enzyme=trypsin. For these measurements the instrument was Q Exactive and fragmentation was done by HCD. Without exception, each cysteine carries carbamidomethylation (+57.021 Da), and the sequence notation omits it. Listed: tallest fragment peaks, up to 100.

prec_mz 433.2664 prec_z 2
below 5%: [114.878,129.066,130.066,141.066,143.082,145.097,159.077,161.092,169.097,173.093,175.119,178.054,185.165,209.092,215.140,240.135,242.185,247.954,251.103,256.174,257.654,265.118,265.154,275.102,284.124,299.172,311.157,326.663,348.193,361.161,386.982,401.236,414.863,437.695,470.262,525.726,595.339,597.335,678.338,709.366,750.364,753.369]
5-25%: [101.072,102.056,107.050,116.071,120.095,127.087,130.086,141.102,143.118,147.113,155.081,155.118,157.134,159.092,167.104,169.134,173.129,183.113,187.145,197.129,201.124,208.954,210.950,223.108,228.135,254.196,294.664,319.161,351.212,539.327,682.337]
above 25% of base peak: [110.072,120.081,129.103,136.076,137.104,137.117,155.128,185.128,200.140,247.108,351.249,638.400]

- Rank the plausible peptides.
  - NIVSTPVK(+8), probability 0.98

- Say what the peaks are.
  200.140 a2, 137.117 y1-H2O, 351.249 y3, 155.128 y1, 638.400 y6, 254.196 y2, 228.135 b2, 539.327 y5

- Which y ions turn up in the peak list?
  y1, y2, y3, y5 and y6.

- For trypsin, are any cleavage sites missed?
  The peptide contains none.

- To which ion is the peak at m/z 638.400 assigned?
  m/z 638.400 is assigned as y6, that is, the last 6 residues (VSTPVK), charge 1+.